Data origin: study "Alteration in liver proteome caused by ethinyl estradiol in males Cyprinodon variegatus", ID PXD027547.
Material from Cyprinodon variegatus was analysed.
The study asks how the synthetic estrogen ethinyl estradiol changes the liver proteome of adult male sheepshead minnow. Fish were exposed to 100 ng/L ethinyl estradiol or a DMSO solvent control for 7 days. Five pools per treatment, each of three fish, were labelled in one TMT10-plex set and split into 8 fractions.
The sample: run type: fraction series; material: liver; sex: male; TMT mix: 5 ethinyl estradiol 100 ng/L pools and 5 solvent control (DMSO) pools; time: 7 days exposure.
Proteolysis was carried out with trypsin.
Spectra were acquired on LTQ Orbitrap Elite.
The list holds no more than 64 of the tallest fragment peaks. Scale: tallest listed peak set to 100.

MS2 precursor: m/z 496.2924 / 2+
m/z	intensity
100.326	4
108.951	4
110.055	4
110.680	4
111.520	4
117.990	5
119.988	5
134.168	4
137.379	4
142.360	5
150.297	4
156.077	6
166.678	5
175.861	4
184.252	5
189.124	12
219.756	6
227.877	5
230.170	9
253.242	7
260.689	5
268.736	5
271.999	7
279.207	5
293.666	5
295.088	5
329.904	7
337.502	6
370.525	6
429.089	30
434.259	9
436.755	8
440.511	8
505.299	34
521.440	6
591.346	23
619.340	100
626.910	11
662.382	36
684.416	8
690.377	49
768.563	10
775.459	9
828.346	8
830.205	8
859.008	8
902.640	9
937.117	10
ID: [+229.1629]-FGANAILG
How sure: good
Could also be: none found
Error: +0.1 ppm | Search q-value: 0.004 | Neutral mass: 990.570 Da | Specificity: one end was not made by the enzyme | Order not fixed by the main ion series: F1-G2, L7-G8
Fragment ions:
  189.124 y2
  230.170 intact tag
  434.259 b2
  505.299 b3
  591.346 a4
  619.340 b4
  662.382 a5
  690.377 b5